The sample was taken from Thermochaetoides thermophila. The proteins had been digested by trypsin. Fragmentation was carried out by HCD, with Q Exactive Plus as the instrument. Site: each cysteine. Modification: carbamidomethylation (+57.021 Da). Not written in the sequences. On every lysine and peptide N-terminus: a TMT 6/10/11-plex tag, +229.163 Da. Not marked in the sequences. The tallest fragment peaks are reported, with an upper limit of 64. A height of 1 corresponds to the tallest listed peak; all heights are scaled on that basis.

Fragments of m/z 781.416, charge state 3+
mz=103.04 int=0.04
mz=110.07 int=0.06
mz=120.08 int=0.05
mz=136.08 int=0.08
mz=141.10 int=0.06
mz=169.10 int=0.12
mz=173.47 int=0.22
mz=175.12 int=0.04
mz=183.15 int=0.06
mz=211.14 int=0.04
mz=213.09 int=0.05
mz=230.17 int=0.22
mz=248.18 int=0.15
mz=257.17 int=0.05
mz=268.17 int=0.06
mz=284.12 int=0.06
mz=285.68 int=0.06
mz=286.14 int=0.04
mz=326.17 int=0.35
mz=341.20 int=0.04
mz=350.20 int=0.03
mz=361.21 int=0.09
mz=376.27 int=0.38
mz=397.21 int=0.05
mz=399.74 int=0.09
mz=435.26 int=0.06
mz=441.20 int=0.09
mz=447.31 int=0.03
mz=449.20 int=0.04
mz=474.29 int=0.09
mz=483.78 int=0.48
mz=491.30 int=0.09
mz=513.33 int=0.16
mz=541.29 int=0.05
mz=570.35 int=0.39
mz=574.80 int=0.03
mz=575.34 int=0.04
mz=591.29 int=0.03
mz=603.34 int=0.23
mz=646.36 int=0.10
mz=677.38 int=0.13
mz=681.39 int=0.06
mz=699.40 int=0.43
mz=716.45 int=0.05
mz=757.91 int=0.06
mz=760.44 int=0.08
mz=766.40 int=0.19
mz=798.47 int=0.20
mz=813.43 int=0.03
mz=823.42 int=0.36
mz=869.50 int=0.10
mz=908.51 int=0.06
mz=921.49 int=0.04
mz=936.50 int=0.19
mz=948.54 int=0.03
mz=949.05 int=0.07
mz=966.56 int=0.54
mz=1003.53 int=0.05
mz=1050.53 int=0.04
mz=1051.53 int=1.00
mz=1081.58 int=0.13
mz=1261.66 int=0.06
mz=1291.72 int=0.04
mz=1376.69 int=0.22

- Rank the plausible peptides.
  MIEYGLDPLDPAVEGHK, probability 0.99

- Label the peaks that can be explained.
  m/z 110.07: Imm-H
m/z 136.08: Imm-Y
m/z 141.10: int(PA-CO)
m/z 169.10: int(PA)
m/z 183.15: int(PL-CO)
m/z 211.14: int(PL)
m/z 213.09: int(DP)
m/z 230.17: cleaved tag
m/z 257.17: y2(2+)
m/z 268.17: int(PAV)
m/z 284.12: int(DPA)
m/z 285.68: y3(2+)
m/z 286.14: int(GLD)
m/z 326.17: int(LDP)
m/z 341.20: y4-H2O(2+)
m/z 350.20: y4(2+)
m/z 361.21: b1
m/z 376.27: y1
m/z 397.21: int(LDPA)
m/z 399.74: y5(2+)
m/z 435.26: y6(2+)
m/z 441.20: int(DPLD)
m/z 449.20: int(YGLD)
m/z 474.29: b2
m/z 483.78: y7(2+)
m/z 513.33: y2
m/z 541.29: y8(2+)
m/z 570.35: y3
m/z 575.34: a3
m/z 591.29: int(PAVEGH)
m/z 603.34: b3
m/z 646.36: y10(2+)
m/z 681.39: y4-H2O
m/z 699.40: y4
m/z 766.40: b4
m/z 798.47: y5
m/z 823.42: b5
m/z 869.50: y6
m/z 908.51: a6
m/z 936.50: b6
m/z 948.54: y7-H2O
m/z 966.56: y7
m/z 1051.53: b7
m/z 1081.58: y8
m/z 1261.66: b9
m/z 1291.72: y10
m/z 1376.69: b10

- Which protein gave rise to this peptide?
  Small ribosomal subunit protein uS7m (CTHT_0042390, G0SAI3, Chaetomium thermophilum), residues 104 to 120.

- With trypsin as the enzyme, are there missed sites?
  No.

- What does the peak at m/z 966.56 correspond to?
  The signal at m/z 966.56 corresponds to y7, namely the last 7 residues (PAVEGHK), charge 1+.